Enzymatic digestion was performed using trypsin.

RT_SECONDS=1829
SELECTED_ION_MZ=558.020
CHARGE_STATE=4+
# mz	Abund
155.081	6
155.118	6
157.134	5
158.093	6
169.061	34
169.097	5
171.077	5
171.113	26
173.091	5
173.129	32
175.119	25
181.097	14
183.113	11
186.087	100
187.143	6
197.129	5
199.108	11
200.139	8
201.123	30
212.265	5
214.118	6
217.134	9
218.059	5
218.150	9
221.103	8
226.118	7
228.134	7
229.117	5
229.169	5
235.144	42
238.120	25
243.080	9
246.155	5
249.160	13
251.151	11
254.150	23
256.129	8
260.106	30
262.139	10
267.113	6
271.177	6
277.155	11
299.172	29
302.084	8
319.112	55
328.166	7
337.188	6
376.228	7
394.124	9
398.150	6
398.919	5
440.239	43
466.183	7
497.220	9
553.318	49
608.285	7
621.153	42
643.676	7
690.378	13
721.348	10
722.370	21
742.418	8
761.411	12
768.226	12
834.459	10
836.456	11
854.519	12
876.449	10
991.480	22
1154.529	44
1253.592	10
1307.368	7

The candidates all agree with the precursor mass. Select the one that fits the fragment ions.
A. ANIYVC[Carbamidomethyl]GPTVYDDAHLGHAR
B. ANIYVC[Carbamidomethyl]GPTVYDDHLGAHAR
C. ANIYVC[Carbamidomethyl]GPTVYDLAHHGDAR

A, which is ANIYVC[Carbamidomethyl]GPTVYDDAHLGHAR. Match counts for b and y ions: 13 for A, 10 for B and 10 for C.

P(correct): 99%
Ion assignments: {"186.087": "b2", "553.318": "y5", "1154.529": "y10", "440.239": "y4", "169.061": "b2-NH3", "299.172": "b3", "238.120": "internal-GPT-H2O", "175.119": "y1", "991.480": "y9", "690.378": "y6", "761.411": "y7", "876.449": "y8", "1253.592": "y11", "721.348": "b6", "394.124": "internal-YDD", "256.129": "internal-GPT", "271.177": "a3", "158.093": "a2", "246.155": "y2"}